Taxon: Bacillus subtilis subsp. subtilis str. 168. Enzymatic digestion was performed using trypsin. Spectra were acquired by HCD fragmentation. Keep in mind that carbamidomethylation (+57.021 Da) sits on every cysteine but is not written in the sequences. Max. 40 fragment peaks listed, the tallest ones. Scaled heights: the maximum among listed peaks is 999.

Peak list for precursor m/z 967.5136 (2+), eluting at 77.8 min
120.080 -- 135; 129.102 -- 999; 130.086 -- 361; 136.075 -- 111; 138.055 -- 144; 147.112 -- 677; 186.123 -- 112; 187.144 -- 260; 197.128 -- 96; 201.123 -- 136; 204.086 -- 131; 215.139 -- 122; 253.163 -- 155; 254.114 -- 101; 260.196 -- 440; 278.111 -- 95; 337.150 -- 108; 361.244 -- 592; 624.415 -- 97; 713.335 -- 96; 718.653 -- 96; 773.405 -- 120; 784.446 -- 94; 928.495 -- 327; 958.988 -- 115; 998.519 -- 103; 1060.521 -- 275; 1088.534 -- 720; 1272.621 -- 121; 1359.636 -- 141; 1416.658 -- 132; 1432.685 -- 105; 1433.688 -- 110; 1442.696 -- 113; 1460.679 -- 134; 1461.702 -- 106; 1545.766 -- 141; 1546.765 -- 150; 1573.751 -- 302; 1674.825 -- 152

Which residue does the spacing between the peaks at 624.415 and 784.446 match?
A residue mass of 160.031, that of cysteine (C) with carbamidomethylation, matches the observed gap of 160.031.

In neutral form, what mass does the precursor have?
1933.013 Da, found by subtracting 1.00728 from the m/z and multiplying the difference by 2.

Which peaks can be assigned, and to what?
{"y1": 147.112, "y2": 260.196, "y3": 361.244, "b6": 624.415, "b7": 784.446, "b9": 928.495, "b10": 1088.534, "b12": 1272.621, "b13": 1359.636, "b14": 1460.679, "b15": 1573.751, "b16": 1674.825, "y1-H2O": 129.102, "y1-NH3": 130.086, "b2-NH3": 253.163, "b14-H2O": 1442.696, "prec-NH3^2": 958.988, "internal-TI-CO": 187.144, "internal-TI-H2O": 197.128, "internal-TI": 215.139}

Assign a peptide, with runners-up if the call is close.
  LRLLGACGSCPSSTITLK (99%)

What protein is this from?
Putative nitrogen fixation protein YutI (yutI, O32119), residues 73 to 90; it is shared, with other genes numbering 1.

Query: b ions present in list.
b6, b7, b9, b10, b12, b13, b14, b15 and b16.